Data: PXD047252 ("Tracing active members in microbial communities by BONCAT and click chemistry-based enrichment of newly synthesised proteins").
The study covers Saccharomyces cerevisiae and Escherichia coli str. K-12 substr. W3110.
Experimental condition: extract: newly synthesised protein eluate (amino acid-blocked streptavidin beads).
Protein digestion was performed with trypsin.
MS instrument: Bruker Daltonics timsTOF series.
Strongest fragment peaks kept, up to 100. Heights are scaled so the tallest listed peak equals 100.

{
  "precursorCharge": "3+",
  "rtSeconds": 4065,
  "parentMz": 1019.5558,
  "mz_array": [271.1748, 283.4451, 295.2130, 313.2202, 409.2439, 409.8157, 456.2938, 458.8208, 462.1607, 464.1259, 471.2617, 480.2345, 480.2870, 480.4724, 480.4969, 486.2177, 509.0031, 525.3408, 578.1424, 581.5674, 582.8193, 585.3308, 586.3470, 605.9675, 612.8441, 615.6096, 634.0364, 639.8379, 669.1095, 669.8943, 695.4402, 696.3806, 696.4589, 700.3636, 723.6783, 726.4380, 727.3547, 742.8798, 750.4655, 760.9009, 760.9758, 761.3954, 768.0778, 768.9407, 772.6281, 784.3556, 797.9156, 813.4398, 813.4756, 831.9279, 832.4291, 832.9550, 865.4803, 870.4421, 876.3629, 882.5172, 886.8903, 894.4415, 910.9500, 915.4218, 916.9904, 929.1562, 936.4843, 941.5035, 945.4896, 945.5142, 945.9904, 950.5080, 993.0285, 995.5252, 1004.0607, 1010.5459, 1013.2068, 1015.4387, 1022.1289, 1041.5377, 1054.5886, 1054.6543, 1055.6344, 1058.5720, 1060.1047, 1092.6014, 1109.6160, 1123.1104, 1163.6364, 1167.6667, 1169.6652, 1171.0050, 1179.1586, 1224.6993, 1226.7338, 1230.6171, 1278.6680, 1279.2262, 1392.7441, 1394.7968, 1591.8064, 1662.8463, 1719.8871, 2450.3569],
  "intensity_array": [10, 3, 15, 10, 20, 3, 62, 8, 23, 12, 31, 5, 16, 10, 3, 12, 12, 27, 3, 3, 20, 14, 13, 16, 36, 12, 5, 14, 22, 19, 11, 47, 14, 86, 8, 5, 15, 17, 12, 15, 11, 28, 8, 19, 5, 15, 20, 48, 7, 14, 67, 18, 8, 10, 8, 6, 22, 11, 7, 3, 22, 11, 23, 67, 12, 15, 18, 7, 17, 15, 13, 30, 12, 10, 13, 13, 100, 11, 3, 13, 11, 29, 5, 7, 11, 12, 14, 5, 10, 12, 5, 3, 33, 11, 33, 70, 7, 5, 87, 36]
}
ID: [Gln->pyro-Glu]-QIALALRDEVADLEAAGIGIIQIDEPALR
Chance of being right: 99%
Modifications: cyclisation to pyroglutamate on the N-terminus
Chemical formula: C135H226N36O44
Calculated monoisotopic mass: 3055.6554 Da
Precursor error: -3.2 ppm
Explained intensity: 53%
Bond coverage: 18 of 28
Organism: Escherichia coli
Annotation: y4 456.2938; y5 585.3308; y6 700.3636; y7 813.4398; y8 941.5035; y8²⁺ 471.2617; y9 1054.5886; y10 1167.6667; y11 1224.6993; y11²⁺ 612.8441; y13 1394.7968; y15²⁺ 768.9407; b4 409.2439; b5 480.2870; b10 1092.6014; b11 1163.6364; b12 1278.6680; b12²⁺ 639.8379; b13²⁺ 696.3806; b14²⁺ 760.9009; b15 1591.8064; b16 1662.8463; b16²⁺ 831.9279; b17 1719.8871; b18²⁺ 916.9904; b19²⁺ 945.5142; b21²⁺ 1058.5720; b23²⁺ 1179.1586; y2-NH3 271.1748; b19-H2O²⁺ 936.4843; b20-H2O²⁺ 993.0285; internal QIDE 486.2177